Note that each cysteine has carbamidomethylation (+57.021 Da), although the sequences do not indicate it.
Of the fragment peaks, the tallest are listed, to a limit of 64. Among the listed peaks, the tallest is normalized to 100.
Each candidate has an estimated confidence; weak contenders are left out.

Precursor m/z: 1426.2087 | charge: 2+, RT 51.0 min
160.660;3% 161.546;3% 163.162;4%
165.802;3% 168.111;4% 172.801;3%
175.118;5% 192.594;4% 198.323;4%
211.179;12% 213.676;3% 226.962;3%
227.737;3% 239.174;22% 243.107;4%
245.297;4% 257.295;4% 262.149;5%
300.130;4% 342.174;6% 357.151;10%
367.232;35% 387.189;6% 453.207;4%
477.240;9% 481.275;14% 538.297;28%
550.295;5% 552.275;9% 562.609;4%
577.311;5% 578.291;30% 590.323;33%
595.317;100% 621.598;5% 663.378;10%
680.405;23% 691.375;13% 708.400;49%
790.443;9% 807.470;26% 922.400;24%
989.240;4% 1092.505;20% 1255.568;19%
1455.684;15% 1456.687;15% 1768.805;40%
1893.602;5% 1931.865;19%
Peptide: [+26.0157]-VLQNGGLVIYPTDTVYGLGCDITNSR
Probability: 90%
Mods: an acetaldehyde adduct on the N-terminus
Monoisotopic mass: 2850.4222 Da
Bonds covered: 17 of 25
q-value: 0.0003
Protein: Translation factor SUA5 (Fjoh_2922, A5FFS3)
Location: 23-48
Taxon: Flavobacterium johnsoniae
Stretches of unproven order: V1-L2, P11-D13, T14-V15, G17-L18, G19-D21, T23-N24
Annotated peaks: 175.118 is y1+, 211.179 is a2+, 239.174 is b2+, 243.107 is internal QN, 262.149 is y2+, 300.130 is internal QNG, 342.174 is internal NGGL, 357.151 is internal QNGG, 367.232 is b3+, 477.240 is y4+, 481.275 is b4+, 538.297 is b5+, 577.311 is b6-H2O+, 578.291 is b6-NH3+, 590.323 is y5+, 595.317 is b6+, 680.405 is a7+, 691.375 is b7-NH3+, 708.400 is b7+, 790.443 is b8-NH3+, 807.470 is b8+, 922.400 is y8+, 1092.505 is y10+, 1255.568 is y11+, 1455.684 is y13+, 1456.687 is y13+ iso1, 1768.805 is y16+, 1931.865 is y17+

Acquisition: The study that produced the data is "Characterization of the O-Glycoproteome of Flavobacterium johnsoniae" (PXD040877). In terms of species, the sample is from Flavobacterium johnsoniae UW101. Digestion was done with trypsin. Spectrometer: Orbitrap Fusion Lumos.